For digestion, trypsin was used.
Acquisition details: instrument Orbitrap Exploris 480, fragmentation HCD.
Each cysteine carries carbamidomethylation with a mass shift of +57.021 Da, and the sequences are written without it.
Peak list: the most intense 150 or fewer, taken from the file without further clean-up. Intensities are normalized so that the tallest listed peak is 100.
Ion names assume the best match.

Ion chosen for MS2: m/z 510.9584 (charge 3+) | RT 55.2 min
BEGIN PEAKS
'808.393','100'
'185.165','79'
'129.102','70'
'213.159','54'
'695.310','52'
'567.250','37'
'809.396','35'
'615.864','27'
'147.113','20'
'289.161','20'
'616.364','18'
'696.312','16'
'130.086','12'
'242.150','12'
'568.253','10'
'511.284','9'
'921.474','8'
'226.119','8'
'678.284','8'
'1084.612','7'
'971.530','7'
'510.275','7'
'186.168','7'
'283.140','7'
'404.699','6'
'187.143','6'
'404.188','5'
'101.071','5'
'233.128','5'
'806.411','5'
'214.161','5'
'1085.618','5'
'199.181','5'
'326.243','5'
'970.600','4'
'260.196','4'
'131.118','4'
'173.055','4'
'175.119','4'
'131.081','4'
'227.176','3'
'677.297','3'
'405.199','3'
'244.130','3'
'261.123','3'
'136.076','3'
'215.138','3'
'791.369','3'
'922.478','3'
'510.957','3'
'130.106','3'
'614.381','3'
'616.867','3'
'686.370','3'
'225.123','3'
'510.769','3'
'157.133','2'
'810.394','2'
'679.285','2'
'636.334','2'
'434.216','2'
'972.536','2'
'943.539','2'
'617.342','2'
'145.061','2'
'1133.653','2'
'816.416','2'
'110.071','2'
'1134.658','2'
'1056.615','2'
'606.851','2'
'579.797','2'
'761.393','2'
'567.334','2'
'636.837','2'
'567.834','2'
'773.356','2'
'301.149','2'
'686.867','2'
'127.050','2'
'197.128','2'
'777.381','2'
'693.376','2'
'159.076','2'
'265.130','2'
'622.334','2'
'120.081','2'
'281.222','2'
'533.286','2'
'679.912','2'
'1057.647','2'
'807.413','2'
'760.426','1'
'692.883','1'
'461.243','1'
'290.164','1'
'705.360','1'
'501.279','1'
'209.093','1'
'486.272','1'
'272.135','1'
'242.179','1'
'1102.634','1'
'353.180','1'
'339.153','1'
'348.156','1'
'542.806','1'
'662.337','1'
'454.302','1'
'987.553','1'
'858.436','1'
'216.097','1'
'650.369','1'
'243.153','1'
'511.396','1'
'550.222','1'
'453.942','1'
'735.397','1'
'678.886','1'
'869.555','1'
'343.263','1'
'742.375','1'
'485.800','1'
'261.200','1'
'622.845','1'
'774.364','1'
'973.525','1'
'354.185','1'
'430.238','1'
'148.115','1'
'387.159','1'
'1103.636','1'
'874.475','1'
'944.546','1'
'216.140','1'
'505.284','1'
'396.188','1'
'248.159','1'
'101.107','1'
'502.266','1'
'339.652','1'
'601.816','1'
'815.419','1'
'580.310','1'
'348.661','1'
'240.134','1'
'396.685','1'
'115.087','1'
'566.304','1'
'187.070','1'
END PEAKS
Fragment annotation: 147.113 y1+, 260.196 y2+, 187.143 y3++, 614.381 y6+, 869.555 y8+, 970.600 y9+, 485.800 y9++, 1133.653 y10+, 567.334 y10++, 615.864 y11++, 679.912 y12++, 173.055 b2+, 301.149 b3+, 761.393 b7+, 579.797 b11++, 636.334 b12++, 692.883 b13++, 129.102 y1-H2O+, 130.086 y1-NH3+, 606.851 y11-H2O++, 283.140 b3-H2O+, 272.135 b5-H2O++, 145.061 a2+, 505.284 p-NH3+++, 510.957 p+++, 101.107 immonium K, 136.076 immonium Y, 130.106 y1-H2O+ isotope, 148.115 y1+ isotope, 261.200 y2+ isotope, 567.834 y10++ isotope, 616.364 y11++ isotope, 616.867 y11++ 2nd isotope, 636.837 b12++ isotope, 1134.658 y10+ isotope
Best match: GDKPYTVRPGSLLK
Chance of being right: 99%
Modified residues: none | Elemental formula: C69H115N19O20 | Calculated mass: 1529.8566 Da | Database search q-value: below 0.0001 | Stretches of unproven order: G1-D2, P9-S11
Another precursor seems to contribute: VIIQYDNR [z=2] - 175.119 y1+, 213.159 b2+, 289.161 y2+, 326.243 b3+, 404.188 y3+, 454.302 b4+, 567.250 y4+, 695.310 y5+, 808.393 y6+, 921.474 y7+